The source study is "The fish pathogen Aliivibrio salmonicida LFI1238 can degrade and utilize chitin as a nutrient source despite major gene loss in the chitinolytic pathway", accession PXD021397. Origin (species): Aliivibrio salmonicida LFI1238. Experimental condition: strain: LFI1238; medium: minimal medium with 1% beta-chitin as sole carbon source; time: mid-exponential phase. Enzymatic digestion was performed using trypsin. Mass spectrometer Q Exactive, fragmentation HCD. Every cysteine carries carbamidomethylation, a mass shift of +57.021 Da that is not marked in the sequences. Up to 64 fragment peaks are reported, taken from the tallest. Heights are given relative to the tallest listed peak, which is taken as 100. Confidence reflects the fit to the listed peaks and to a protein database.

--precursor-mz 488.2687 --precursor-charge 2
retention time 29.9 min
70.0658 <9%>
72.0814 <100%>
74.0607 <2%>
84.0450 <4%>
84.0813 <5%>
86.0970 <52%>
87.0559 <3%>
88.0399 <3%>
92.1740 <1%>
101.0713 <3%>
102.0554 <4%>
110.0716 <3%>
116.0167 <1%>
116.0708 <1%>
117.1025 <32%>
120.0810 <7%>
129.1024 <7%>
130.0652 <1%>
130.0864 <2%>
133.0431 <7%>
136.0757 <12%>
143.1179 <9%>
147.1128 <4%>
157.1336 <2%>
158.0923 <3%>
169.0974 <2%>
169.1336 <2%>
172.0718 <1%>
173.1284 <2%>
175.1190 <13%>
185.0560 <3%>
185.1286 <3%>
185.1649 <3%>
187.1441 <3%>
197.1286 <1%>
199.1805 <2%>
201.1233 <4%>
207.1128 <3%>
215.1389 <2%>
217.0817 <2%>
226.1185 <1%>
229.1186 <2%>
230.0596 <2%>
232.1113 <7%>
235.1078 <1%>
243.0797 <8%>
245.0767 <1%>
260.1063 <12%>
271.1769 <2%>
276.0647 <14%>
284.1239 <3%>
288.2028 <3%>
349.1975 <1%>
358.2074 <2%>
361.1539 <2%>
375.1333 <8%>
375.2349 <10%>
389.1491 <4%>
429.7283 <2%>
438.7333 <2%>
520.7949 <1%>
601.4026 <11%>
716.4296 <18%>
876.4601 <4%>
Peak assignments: {"175.1190": "y(1)", "288.2028": "y(2)", "375.2349": "y(3)", "601.4026": "y(5)", "716.4296": "y(6)", "876.4601": "y(7)", "438.7333": "y(7)++", "260.1063": "b(2)", "375.1333": "b(3)", "158.0923": "y(1)-NH3", "271.1769": "y(2)-NH3", "358.2074": "y(3)-NH3", "429.7283": "y(7)-H2O++", "232.1113": "a(2)", "173.1284": "internal-LS-CO", "201.1233": "internal-LS", "229.1186": "internal-DI", "276.0647": "internal-CD", "389.1491": "internal-CDI", "72.0814": "immonium V", "86.0970": "immonium L/I", "88.0399": "immonium D", "133.0431": "immonium C(cam)"}
Best candidate: VCDILSIR
ID confidence: 99%
Formula: C41H74N12O13S; Mass error: +1.0 ppm; Share of listed intensity explained: 64%; Backbone bonds with an ion: 6 of 7; From protein: Hypoxanthine phosphoribosyltransferase (hpt, B6ELF0); Residues: 110-117; Protein's organism: Aliivibrio salmonicida; Observed mass: 974.523 Da